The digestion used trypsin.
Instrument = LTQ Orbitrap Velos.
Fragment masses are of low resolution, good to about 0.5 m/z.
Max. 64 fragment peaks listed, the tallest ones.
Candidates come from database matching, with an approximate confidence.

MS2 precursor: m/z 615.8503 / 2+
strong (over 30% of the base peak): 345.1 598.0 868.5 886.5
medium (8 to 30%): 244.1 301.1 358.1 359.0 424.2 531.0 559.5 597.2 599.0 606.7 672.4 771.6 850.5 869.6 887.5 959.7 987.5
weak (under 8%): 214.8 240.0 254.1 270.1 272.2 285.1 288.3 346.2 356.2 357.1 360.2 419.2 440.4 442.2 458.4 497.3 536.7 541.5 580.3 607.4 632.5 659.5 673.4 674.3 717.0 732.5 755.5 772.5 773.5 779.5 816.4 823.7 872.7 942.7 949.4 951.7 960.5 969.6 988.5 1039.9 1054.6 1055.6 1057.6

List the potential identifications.
ASISTVDVLTPK [99%]

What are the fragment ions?
244.1 (y2 or a3), 254.1 (b3-H2O), 272.2 (b3), 345.1 (y3), 442.2 (b5-H2O), 458.4 (y4), 541.5 (b6-H2O), 559.5 (b6), 606.7 (prec-H2O^2), 672.4 (y6), 673.4 (y6+i), 755.5 (b8-H2O), 771.6 (y7), 772.5 (y7+i), 773.5 (b8), 868.5 (b9-H2O), 869.6 (b9-H2O+i), 872.7 (y8), 886.5 (b9), 887.5 (b9+i), 959.7 (y9), 960.5 (y9+i), 969.6 (b10-H2O), 987.5 (b10), 988.5 (b10+i), 1054.6 (y10-H2O)